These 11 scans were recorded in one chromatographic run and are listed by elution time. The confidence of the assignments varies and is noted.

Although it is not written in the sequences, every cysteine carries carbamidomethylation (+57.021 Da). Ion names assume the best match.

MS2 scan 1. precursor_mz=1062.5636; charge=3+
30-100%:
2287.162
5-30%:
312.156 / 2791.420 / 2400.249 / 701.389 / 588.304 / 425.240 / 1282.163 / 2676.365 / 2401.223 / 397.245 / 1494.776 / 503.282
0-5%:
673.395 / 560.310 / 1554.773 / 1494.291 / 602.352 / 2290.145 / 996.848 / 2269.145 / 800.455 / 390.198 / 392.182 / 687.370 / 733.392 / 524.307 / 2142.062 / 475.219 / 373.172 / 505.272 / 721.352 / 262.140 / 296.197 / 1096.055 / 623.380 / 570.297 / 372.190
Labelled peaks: 262.140 [y2]; 296.197 [b3]; 312.156 [PVD internal]; 372.190 [y3-18]; 373.172 [y3-17]; 390.198 [y3]; 392.182 [DIY internal]; 425.240 [PVDI internal]; 503.282 [y4]; 588.304 [PVDIY internal]; 602.352 [y5]; 623.380 [b6]; 701.389 [PVDIYL internal]; 733.392 [y6]; 1282.163 [y22^2]; 1494.291 [y26^2]; 2287.162 [y20]; 2400.249 [y21]; 2676.365 [y23]; 2791.420 [y24]
Proposed sequence: VVPVDIYLPGCAPRPETLQYALMVLQDK - 0.90
PTMs: only the fixed ones
Theoretical neutral mass: 3184.6665 Da
Precursor error: +0.8 ppm
Order not fixed by the main ion series: P9-L22, D27-K28

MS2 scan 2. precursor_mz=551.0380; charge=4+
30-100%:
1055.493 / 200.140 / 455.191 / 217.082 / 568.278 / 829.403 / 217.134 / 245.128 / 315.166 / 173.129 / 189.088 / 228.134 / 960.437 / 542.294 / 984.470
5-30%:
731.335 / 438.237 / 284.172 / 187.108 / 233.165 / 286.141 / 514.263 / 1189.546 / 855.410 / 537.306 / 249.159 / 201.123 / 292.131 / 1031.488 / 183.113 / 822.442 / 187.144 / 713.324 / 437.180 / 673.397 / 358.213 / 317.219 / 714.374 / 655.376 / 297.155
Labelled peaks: 200.140 [a2]; 228.134 [b2]; 284.172 [y2]; 297.155 [b3-18]; 315.166 [b3]; 358.213 [IPF internal]; 514.263 [y4]; 542.294 [b5]; 655.376 [b6]; 714.374 [y6]; 829.403 [y7]; 960.437 [y8]; 1031.488 [y9]; 1189.546 [y11]
Proposed sequence: NISLNIPFISAAMDTVTEHK - 0.99
PTMs: none
Theoretical neutral mass: 2200.1198 Da
Precursor error: +1.4 ppm
Order not fixed by the main ion series: N1-I2, L4-N5, P7-I9, S10-A11, T15-V16, T17-E18, H19-K20

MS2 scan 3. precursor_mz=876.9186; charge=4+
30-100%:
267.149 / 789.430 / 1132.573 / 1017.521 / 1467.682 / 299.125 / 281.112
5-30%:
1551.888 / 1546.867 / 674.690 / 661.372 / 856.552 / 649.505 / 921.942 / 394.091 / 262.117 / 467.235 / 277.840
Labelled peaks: 267.149 [a2]; 661.372 [y5]; 789.430 [y6]; 1132.573 [y9]; 1467.682 [y12]
Proposed sequence: FFNTAYVYHPYHWTPIGFMDDIQNWTLK - 0.60; or another sequence or form - 0.40

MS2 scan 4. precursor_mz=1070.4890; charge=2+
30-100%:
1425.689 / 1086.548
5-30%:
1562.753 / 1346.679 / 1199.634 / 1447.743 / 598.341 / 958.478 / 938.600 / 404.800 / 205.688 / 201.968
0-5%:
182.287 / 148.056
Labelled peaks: 598.341 [y4]; 958.478 [y7]; 1086.548 [y8]; 1199.634 [y9]; 1346.679 [y10]; 1447.743 [y11]; 1562.753 [y12]
Proposed sequence: ETDTMDTFIQSSWYFLR - 0.90
PTMs: none
Theoretical neutral mass: 2138.9619 Da
Precursor error: +0.7 ppm
Order not fixed by the main ion series: E1-M5, S11-W13, Y14-R17

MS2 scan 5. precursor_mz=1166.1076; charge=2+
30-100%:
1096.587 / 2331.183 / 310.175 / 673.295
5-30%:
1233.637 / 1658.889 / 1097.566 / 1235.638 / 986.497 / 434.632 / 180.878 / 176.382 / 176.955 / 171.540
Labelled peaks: 310.175 [y2]; 673.295 [b6]; 1096.587 [y9]; 1233.637 [y10]; 1235.638 [b11]; 1658.889 [y14]; 2331.183 [precursor]
Proposed sequence: DSVLEELQALHPNMLFALYK - 0.60; or another sequence or form - 0.40

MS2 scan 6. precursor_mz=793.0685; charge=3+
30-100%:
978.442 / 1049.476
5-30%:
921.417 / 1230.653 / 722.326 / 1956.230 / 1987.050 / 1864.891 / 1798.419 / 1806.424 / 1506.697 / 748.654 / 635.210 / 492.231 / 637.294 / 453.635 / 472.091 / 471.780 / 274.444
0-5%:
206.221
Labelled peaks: 492.231 [y4]; 637.294 [y14-17^2]; 921.417 [y9]; 978.442 [y10]; 1049.476 [y11]
Proposed sequence: FGVSATPTVVAGAAVAGGATAESEEK - 0.60; or another sequence or form - 0.40

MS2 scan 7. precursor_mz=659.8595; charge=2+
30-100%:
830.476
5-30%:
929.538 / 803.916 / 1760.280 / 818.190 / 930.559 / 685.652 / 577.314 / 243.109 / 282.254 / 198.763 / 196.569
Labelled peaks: 243.109 [b3]; 830.476 [y8]; 929.538 [y9]
Proposed sequence: NGAFVGISLEVGR - 0.90
PTMs: none
Theoretical neutral mass: 1317.7041 Da
Precursor error: +0.3 ppm
Order not fixed by the main ion series: N1-A3, G6-R13

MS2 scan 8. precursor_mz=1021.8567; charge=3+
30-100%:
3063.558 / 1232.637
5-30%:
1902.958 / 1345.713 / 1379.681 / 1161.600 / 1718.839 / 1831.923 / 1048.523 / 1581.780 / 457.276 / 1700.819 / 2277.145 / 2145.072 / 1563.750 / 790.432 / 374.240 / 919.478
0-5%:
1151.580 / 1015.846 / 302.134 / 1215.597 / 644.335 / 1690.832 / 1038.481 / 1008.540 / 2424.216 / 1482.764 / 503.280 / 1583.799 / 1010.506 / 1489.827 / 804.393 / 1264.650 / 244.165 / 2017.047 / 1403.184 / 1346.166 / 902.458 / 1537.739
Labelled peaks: 374.240 [y3]; 503.280 [y4]; 790.432 [y7]; 804.393 [b6]; 902.458 [y8-17]; 919.478 [y8]; 1008.540 [b17^2]; 1015.846 [precursor-18^3]; 1038.481 [b8]; 1048.523 [y9]; 1151.580 [b9]; 1161.600 [y10]; 1215.597 [y11-17]; 1232.637 [y11]; 1264.650 [b10]; 1345.713 [y12]; 1379.681 [b11]; 1482.764 [y13]; 1563.750 [b13-18]; 1581.780 [b13]; 1583.799 [y14]; 1700.819 [b14-18]; 1718.839 [b14]; 1831.923 [b15]; 1902.958 [b16]; 2145.072 [b18]; 3063.558 [precursor]
Proposed sequence: ERELFESFLLDTTHLALEESSLENLK - 0.99
PTMs: none
Theoretical neutral mass: 3062.5448 Da
Precursor error: +1.1 ppm
Order not fixed by the main ion series: E1-E6, S7-F8, S20-L22, N24-K26

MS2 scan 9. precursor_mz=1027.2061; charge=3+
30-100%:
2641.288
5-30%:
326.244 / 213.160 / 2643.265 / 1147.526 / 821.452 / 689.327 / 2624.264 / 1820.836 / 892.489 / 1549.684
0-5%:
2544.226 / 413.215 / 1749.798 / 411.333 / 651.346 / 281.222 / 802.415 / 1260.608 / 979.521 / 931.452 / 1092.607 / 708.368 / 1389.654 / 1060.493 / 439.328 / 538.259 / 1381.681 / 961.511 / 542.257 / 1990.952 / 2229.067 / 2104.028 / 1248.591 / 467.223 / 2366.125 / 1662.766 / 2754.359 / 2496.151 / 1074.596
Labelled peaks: 413.215 [y3]; 542.257 [y4]; 689.327 [y5]
Proposed sequence: LILIPPSANALGIASICELSEEVFEHEK - 0.20; or IILIPPSANALGIASICELSEEVFEHEK - 0.20; or LILIPPSANALGIASLCELSEEVFEHEK - 0.20; or another sequence or form - 0.40
Mass alone cannot separate the I and L versions.

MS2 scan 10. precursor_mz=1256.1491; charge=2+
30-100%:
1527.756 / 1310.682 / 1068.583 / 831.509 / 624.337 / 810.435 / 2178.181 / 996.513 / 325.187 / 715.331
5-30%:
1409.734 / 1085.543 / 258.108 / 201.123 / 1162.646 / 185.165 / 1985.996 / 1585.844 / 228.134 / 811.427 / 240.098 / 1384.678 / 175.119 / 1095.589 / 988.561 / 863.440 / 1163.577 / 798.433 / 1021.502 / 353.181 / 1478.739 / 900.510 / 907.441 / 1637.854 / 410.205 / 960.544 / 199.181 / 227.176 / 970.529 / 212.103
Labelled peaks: 240.098 [b2-18]; 258.108 [b2]; 353.181 [b3-18]; 410.205 [b4-18]; 624.337 [y5]; 810.435 [y7]; 996.513 [y8]; 1085.543 [b10-17]; 1095.589 [y9]; 1310.682 [y11]; 1409.734 [y12]
Proposed sequence: EQIGVNSFNLVSQVWSVYNSLK - 0.90
PTMs: none
Theoretical neutral mass: 2510.2805 Da
Precursor error: +1.2 ppm
Order not fixed by the main ion series: E1-Q2, I3-L10, S12-Q13, S16-V17, Y18-K22

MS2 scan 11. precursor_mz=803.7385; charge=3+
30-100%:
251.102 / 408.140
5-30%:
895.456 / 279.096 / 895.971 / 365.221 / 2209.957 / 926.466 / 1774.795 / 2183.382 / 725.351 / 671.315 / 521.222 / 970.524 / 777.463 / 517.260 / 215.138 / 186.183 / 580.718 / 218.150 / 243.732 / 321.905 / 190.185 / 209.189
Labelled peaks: 215.138 [TL internal]; 218.150 [y2]; 251.102 [a2]; 279.096 [b2]; 365.221 [y3]; 408.140 [b3]; 521.222 [b4]; 725.351 [y13^2]; 895.456 [y16^2]; 926.466 [y8]
Proposed sequence: DYEIVLQVGDTLHDFDALFAK - 0.55; or DYEIVLQVGDTLHDFDAIFAK - 0.35
Mass alone cannot separate the I and L versions.

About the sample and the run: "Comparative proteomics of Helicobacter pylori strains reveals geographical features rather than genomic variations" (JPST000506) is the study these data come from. Conditions of this sample: organism: Helicobacter pylori. The protein sample was treated with trypsin for digestion.